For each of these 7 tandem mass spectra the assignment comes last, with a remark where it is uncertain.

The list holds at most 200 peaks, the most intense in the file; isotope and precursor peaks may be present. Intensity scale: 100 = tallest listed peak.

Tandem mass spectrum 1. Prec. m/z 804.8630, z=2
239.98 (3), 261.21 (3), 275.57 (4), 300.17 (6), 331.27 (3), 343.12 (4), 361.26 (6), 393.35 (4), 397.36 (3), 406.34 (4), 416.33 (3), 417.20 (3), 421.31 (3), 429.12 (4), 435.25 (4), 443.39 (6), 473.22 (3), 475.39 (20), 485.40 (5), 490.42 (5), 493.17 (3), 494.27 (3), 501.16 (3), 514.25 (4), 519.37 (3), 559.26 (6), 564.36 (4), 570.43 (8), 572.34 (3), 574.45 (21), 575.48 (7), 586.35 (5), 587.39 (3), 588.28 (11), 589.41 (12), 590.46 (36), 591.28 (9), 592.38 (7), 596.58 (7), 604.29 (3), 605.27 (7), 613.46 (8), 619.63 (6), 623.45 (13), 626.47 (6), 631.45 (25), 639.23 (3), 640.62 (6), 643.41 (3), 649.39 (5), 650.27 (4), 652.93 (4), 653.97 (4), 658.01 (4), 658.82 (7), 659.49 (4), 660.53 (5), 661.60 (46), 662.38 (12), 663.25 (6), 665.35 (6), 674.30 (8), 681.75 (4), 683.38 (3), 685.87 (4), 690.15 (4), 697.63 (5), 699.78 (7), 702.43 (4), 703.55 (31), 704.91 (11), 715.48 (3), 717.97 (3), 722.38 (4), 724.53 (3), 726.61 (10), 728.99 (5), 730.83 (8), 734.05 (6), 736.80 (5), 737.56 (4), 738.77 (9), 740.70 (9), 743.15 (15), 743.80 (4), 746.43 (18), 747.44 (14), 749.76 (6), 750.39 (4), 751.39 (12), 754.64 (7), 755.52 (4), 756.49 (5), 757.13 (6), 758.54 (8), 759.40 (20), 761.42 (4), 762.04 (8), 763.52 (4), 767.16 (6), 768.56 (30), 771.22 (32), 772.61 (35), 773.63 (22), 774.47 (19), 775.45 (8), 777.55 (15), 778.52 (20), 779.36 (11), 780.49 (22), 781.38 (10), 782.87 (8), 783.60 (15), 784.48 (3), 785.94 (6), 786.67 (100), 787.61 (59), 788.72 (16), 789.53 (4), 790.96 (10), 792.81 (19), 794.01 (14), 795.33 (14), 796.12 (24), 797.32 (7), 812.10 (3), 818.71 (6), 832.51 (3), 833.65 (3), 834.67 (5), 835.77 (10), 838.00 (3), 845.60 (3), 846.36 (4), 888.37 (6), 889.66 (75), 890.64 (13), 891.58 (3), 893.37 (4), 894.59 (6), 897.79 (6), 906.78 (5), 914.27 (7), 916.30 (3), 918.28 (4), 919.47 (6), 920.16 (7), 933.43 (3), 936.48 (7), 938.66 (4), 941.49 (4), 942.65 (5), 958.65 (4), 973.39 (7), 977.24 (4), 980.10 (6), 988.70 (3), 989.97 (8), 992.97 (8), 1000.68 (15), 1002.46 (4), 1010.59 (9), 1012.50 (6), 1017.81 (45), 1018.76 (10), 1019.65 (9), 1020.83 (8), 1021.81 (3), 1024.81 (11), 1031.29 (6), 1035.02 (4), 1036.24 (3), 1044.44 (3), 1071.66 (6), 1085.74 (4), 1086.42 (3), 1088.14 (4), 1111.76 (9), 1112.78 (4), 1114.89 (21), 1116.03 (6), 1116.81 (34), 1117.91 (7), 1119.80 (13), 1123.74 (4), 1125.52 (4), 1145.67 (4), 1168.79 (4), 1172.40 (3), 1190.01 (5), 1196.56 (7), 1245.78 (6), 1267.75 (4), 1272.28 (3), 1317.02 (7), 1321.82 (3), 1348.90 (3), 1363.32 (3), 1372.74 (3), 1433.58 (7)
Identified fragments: 490.42: y4, 589.41: y5 +V, 703.55: y6 +N, 889.66: y8 +GE, 1017.81: y9 +Q, 1116.81: y10 +V, 1245.78: y11 +E, 623.45: y11(2+), 740.70: y13(2+) +YA, 777.55: b7, 1119.80: b10 +ENV, 1000.68: y9-17, 475.39: b4-18, 574.45: b5-18, 796.12: precursor-18(2+), 575.48: b5-18 M+1, 890.64: y8 M+1, 1018.76: y9 M+1, 1117.91: y10 M+1
Sequences that fit:
1) EYAEVQGENVEDAR (99%)
Precursor mass error: +3.2 ppm; Explained intensity: 21%; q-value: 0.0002; Observed mass: 1607.711 Da

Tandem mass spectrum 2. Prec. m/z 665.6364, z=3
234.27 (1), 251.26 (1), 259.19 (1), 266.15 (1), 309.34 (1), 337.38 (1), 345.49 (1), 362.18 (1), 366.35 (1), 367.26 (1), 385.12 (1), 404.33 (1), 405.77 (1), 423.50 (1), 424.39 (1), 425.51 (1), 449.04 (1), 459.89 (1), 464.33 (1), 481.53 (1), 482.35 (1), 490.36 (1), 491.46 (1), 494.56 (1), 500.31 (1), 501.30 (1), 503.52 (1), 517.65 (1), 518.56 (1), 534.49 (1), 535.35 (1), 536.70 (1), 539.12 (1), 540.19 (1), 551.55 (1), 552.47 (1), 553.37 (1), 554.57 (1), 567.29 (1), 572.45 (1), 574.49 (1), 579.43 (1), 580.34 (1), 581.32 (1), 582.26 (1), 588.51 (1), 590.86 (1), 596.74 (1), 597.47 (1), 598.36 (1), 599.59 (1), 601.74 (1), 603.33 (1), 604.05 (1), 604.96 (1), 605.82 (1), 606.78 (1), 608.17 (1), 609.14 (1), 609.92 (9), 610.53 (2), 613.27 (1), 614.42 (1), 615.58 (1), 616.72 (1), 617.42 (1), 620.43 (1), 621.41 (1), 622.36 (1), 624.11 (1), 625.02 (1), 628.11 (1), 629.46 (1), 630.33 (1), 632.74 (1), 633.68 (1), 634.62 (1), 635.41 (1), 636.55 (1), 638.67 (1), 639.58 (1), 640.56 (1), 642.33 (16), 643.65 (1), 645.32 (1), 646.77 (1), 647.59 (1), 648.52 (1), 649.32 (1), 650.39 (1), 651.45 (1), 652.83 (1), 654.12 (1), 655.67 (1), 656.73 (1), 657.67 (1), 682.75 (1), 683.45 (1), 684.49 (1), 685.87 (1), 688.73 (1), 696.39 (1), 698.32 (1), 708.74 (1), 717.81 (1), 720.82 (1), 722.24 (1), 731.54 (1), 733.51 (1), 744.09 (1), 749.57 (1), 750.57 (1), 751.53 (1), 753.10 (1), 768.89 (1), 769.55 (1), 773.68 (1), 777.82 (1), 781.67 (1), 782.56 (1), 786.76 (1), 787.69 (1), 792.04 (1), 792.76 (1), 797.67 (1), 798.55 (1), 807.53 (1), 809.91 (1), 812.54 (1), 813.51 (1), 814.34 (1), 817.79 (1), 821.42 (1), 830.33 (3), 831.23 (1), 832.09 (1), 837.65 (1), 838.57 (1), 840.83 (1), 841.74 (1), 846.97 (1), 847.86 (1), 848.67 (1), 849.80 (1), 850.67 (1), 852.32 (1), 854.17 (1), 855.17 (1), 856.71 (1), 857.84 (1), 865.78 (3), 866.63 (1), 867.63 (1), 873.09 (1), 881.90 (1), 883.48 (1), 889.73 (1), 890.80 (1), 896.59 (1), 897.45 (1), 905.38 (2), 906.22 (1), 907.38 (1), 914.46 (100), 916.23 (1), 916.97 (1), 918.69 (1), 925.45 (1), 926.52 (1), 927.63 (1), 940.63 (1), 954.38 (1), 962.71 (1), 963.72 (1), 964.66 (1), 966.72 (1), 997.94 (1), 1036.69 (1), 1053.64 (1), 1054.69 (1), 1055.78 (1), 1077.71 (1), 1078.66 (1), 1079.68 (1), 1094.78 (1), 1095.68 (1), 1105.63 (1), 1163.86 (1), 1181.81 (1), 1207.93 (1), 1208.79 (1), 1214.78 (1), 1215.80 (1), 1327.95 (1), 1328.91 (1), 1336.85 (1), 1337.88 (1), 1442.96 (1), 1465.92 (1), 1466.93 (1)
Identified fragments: 830.33: y14(2+), 865.78: y15(2+) +A, 609.92: y16(3+) +P, 642.33: y17(3+) +P
Sequences that fit:
1) APPASEDIHDNVEEEQSK (90%)
Precursor mass error: +0.4 ppm; Explained intensity: 18%; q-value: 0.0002; Observed mass: 1993.887 Da

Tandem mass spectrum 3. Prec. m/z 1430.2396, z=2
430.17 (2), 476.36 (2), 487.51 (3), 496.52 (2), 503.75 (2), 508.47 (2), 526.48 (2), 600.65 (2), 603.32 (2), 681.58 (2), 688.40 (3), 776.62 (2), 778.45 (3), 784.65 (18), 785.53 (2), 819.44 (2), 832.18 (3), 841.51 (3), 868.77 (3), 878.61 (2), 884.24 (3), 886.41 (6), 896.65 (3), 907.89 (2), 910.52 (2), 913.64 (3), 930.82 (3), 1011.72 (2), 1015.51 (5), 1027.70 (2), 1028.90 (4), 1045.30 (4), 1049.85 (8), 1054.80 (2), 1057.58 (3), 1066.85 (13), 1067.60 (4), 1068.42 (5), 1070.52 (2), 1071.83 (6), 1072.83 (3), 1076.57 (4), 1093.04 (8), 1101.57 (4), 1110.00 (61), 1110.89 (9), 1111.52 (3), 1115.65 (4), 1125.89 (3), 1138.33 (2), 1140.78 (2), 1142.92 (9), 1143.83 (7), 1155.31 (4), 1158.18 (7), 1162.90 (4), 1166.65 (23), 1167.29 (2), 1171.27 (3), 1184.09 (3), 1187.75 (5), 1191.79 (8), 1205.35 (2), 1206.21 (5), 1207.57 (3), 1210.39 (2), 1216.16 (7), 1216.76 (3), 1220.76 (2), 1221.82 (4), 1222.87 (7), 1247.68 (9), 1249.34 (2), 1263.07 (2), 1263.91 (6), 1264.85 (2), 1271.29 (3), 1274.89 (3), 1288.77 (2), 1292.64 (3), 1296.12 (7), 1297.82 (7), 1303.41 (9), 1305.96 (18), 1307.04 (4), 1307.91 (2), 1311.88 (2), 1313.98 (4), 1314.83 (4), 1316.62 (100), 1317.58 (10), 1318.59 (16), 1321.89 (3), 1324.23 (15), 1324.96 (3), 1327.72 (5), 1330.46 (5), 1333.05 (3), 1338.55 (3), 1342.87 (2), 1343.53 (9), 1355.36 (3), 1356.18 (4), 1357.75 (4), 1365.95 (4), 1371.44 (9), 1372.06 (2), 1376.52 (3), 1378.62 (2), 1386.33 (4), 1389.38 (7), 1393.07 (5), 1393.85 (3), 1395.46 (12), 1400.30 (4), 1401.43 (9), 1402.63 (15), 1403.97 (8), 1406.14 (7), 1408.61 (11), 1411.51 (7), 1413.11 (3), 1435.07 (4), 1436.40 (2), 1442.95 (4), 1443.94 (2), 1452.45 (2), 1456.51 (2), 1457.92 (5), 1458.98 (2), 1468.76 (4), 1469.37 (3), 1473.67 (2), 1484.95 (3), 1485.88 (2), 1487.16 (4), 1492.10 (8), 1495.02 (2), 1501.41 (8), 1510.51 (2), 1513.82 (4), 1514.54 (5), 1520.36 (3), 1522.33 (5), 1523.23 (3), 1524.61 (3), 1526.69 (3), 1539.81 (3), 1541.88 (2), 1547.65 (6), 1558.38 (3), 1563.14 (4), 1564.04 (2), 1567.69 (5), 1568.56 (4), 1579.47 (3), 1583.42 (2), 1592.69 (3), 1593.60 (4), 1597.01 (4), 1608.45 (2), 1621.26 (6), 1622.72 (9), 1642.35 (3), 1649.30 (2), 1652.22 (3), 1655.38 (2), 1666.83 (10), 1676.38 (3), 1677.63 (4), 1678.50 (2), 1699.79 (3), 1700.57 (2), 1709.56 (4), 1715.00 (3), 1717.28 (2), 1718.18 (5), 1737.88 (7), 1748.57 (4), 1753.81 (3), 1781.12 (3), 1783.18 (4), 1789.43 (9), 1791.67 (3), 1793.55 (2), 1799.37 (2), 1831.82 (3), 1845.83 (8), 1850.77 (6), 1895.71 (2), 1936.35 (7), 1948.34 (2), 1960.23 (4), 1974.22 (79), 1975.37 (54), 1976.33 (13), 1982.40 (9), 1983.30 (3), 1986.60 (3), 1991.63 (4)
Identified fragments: 487.51: y4, 600.65: y5 +I, 784.65: y7 +PS, 913.64: y8 +E, 1027.70: y9 +N, 1142.92: y10 +D, 1305.96: y11 +Y, 1789.43: y15, 1110.00: y19(2+), 1071.83: b10, 1718.18: b15, 1054.80: b10-17, 785.53: y7 M+1, 1072.83: b10 M+1, 1143.83: y10 M+1, 1307.04: y11 M+1
Sequences that fit:
1) SVNEVIPGQFLLQEYDNEPSILLNK (50%)
2) PSPHLNSPSQPYSLREALAHAQSSRK with an M+1 precursor (5%)
3) none of these (45%)
Observed mass: 2858.465 Da

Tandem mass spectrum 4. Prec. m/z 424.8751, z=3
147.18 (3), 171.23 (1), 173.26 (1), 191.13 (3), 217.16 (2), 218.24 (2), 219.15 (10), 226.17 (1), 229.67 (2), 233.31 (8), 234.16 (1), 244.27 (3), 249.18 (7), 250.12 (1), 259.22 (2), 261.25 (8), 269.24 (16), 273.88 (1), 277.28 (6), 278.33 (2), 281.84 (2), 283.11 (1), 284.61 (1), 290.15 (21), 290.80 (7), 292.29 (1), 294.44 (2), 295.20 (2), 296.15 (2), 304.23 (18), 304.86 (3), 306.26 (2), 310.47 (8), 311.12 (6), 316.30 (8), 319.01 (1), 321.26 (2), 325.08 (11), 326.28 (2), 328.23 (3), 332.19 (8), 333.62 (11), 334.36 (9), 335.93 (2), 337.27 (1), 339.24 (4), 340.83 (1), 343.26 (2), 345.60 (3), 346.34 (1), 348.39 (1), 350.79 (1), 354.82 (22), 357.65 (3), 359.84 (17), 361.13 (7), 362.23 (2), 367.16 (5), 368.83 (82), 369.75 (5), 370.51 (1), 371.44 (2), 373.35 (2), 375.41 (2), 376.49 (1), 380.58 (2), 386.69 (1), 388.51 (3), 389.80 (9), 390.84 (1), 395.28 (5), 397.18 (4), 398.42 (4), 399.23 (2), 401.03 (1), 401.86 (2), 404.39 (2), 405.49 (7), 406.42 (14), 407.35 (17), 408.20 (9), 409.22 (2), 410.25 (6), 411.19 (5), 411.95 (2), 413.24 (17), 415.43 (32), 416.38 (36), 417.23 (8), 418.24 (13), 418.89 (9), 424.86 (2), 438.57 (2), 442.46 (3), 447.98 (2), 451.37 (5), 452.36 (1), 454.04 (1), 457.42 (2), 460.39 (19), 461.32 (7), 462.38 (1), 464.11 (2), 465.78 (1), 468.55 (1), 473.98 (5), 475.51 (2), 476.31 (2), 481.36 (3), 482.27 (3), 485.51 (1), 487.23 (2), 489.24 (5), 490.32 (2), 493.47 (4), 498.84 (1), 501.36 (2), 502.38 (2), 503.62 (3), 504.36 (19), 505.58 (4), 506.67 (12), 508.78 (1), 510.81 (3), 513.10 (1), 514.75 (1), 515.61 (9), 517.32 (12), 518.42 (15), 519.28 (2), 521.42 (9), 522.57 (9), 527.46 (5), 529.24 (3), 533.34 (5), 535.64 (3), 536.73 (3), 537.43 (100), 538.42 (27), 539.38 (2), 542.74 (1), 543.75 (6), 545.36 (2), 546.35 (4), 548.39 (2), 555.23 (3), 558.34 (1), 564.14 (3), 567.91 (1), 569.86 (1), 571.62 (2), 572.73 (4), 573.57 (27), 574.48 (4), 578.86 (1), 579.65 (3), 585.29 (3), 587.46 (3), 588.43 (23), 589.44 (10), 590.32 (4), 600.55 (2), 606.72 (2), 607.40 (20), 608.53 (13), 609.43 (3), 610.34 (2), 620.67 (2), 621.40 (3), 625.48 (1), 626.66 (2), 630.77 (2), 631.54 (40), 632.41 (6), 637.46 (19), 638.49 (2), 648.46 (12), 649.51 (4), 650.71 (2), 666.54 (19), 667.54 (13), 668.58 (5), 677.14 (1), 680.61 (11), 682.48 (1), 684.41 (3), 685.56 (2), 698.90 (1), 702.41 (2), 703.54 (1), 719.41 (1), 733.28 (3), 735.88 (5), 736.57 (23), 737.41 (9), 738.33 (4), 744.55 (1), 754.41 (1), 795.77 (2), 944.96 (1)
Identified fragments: 147.18: y1 +K, 537.43: y4 +LNY, 666.54: y5 +E, 515.61: y8(2+) +TDF, 244.27: b2 +DK, 460.39: b4 +TD, 607.40: b5 +F, 304.23: b5(2+), 736.57: b6 +E, 368.83: b6(2+), 648.46: y5-18, 359.84: b6-18(2+), 416.38: b7-18(2+), 407.35: y6(2+) or y3-17, 461.32: b4 M+1, 538.42: y4 M+1, 737.41: b6 M+1
Sequences that fit:
1) DKTDFELNYK (99%)
Precursor mass error: +0.1 ppm; Explained intensity: 33%; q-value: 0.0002; Observed mass: 1271.603 Da

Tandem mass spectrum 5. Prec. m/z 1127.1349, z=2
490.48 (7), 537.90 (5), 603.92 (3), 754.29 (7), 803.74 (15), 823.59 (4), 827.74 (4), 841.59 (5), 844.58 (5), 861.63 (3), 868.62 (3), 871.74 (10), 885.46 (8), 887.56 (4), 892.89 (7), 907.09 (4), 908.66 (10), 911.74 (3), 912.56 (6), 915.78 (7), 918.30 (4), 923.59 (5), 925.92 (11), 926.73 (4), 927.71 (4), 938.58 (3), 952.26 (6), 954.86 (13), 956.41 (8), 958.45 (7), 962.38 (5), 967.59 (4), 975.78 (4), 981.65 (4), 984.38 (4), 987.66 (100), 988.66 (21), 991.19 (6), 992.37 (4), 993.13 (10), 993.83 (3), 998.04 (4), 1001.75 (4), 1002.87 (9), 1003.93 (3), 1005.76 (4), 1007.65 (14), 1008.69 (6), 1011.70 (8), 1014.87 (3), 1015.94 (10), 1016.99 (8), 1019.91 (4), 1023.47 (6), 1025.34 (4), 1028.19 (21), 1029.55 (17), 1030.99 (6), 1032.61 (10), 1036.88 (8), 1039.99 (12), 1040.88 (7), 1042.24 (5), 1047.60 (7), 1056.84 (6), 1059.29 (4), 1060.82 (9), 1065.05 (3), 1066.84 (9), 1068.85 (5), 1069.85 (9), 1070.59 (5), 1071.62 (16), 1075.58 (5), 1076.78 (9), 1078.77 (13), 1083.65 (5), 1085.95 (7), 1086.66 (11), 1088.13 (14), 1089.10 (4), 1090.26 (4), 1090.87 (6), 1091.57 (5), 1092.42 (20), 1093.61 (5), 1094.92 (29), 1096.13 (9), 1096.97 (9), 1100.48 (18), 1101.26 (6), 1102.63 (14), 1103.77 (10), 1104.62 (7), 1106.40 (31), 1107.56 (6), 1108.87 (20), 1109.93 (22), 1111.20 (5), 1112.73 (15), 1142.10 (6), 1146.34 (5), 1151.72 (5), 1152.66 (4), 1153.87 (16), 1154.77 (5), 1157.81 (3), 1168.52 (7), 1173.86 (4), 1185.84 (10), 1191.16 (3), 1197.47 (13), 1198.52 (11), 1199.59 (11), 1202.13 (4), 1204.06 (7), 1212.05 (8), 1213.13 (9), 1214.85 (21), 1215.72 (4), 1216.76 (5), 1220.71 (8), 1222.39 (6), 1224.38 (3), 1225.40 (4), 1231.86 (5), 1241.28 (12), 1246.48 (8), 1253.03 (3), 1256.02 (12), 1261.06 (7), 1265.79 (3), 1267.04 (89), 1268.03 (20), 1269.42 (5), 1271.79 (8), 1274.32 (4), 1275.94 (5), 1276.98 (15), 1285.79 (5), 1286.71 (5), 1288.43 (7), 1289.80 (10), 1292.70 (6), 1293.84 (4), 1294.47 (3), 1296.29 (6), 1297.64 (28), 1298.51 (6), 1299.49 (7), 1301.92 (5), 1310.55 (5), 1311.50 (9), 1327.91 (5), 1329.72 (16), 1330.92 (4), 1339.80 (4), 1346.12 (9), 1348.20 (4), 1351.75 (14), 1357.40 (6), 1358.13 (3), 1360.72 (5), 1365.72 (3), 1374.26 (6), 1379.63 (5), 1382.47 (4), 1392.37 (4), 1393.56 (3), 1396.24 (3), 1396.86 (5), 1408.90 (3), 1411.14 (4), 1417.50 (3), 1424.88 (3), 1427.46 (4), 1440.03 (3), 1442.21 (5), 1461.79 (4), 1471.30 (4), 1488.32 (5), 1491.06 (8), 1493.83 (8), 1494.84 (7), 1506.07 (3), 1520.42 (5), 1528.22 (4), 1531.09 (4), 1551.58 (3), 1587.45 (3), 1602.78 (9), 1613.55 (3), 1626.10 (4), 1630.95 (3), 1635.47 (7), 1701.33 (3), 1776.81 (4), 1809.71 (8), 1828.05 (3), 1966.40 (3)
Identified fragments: 490.48: y4, 803.74: y7 +PSE, 987.66: y9 +PS, 1157.81: y11 +GI, 1214.85: y12 +G, 1327.91: y13 +L, 1491.06: y14 +Y, 1028.19: y19(2+), 1039.99: b9, 1153.87: b11 +GG, 1267.04: b12 +I, 908.66: b8-18, 1078.77: b10-18, 1346.12: b13-18, 1531.09: b15-17, 1011.70: a9, 988.66: y9 M+1, 1040.88: b9 M+1, 1154.77: b11 M+1, 1215.72: y12 M+1, 1268.03: b12 M+1
Sequences that fit:
1) VVPLILQYLGGIPSPSEPVM(ox)K (90%)
Precursor mass error: +2.8 ppm; Explained intensity: 24%; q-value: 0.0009; Observed mass: 2252.255 Da

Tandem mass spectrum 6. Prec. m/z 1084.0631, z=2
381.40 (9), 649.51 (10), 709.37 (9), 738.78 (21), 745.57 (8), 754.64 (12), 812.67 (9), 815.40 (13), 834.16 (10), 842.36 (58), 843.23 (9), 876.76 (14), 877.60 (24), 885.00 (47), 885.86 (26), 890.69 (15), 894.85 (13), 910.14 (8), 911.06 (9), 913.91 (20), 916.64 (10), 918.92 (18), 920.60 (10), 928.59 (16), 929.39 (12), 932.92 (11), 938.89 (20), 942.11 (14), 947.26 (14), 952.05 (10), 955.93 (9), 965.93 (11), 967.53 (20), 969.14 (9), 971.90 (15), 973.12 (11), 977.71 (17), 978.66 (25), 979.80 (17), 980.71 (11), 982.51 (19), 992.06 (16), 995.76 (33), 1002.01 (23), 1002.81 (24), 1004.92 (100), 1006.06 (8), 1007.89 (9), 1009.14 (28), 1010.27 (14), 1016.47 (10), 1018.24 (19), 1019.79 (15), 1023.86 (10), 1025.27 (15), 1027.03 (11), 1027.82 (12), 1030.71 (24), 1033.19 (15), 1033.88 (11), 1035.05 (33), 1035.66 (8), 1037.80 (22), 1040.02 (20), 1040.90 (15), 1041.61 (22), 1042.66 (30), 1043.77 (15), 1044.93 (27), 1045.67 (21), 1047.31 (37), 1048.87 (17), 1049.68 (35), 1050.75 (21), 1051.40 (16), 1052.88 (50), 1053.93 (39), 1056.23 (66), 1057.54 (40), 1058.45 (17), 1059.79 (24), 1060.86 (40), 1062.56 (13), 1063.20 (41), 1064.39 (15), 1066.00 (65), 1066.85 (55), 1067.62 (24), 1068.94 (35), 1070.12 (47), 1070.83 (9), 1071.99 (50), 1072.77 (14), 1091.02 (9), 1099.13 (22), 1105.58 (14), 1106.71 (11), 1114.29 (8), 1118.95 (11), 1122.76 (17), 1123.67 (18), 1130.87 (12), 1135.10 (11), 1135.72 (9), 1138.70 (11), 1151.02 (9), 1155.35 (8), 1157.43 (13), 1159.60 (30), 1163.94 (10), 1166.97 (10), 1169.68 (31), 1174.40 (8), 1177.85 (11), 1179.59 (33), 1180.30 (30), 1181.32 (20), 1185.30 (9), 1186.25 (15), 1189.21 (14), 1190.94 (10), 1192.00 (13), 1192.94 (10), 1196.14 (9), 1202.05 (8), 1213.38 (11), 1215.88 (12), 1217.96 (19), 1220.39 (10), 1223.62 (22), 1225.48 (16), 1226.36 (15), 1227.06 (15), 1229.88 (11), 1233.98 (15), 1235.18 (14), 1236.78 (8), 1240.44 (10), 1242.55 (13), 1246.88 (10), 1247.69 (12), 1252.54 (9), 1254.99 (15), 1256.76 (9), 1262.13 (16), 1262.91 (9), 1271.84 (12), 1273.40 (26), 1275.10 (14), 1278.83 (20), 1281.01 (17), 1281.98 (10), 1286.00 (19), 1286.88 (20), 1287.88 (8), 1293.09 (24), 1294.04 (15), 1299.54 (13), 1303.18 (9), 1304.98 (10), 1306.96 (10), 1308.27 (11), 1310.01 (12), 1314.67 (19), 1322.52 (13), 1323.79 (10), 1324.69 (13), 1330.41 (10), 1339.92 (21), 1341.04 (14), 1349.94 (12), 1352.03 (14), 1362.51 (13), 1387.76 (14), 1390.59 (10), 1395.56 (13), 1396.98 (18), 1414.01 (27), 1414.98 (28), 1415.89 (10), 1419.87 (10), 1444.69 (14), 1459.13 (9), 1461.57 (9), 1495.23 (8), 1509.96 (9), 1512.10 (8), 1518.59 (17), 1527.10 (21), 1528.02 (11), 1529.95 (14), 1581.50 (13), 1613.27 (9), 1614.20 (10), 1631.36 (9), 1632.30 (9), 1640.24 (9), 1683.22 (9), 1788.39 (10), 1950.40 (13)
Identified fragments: 381.40: y3 +YAK, 1004.92: y18(2+), 1045.67: b10, 1159.60: b11 +N
Sequences that fit:
1) SAGLQALIQYNNQQSAVYAK (90%)
Precursor mass error: +2.2 ppm; Explained intensity: 5%; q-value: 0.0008; Observed mass: 2166.112 Da

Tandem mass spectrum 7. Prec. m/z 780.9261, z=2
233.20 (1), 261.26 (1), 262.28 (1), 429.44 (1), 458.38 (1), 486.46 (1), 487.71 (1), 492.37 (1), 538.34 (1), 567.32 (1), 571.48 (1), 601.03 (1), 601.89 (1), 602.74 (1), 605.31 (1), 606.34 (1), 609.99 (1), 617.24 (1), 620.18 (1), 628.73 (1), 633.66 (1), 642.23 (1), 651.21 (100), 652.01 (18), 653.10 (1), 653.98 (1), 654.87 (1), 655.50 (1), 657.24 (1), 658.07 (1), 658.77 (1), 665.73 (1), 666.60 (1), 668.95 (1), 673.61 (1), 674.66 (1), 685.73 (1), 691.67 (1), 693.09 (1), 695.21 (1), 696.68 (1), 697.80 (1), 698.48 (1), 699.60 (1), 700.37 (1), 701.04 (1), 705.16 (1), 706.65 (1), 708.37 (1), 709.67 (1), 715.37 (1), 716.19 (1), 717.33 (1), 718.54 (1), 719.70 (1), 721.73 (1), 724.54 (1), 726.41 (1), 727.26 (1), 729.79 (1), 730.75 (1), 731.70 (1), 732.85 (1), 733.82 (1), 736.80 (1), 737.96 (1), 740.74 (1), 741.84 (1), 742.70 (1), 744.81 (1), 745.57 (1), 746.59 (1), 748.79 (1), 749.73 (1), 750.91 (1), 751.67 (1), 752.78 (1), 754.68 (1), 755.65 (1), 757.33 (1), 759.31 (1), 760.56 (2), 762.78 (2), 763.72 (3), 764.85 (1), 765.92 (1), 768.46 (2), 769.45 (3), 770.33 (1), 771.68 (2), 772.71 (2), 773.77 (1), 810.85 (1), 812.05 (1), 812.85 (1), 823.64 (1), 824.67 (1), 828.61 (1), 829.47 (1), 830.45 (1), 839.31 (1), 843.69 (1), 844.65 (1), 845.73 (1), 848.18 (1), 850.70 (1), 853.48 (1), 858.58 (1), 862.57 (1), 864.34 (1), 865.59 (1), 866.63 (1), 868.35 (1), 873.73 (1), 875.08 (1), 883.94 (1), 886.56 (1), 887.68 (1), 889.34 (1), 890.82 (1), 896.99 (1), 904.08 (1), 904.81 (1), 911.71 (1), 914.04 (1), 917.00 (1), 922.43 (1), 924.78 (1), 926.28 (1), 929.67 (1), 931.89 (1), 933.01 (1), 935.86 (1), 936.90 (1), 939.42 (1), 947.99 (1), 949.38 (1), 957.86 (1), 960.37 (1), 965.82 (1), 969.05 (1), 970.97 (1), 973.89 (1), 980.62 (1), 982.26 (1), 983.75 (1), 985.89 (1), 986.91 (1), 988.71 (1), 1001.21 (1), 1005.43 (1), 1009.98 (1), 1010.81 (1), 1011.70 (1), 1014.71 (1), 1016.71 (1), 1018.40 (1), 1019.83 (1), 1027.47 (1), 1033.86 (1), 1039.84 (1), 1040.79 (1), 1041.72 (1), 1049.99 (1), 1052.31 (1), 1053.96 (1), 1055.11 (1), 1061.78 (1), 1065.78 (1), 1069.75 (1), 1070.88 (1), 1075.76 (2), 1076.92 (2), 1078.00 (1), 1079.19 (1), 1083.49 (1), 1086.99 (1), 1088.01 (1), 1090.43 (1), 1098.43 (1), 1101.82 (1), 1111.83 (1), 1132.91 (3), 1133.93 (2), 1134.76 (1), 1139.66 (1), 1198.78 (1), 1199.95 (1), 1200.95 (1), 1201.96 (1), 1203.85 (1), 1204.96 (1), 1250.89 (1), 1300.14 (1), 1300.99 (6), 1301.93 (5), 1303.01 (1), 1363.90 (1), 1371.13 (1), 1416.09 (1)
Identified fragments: 1075.76: y9, 1132.91: y10 +G, 1300.99: y12 +PA, 651.21: y12(2+), 1133.93: y10 M+1, 1301.93: y12 M+1
Sequences that fit:
1) FIPAGPLFLLDDSR (90%)
Precursor mass error: +1.8 ppm; Explained intensity: 48%; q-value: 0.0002; Observed mass: 1559.838 Da

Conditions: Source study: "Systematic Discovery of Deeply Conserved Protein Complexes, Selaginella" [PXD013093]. Taxonomy: Selaginella moellendorffii. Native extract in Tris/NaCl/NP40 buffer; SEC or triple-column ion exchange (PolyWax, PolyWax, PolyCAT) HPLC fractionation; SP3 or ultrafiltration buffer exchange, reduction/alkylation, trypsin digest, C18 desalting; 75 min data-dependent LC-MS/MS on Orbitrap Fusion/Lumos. The proteins had been digested by trypsin. The instrument used was Orbitrap Fusion Lumos. Fragment m/z values are accurate only to about 0.5.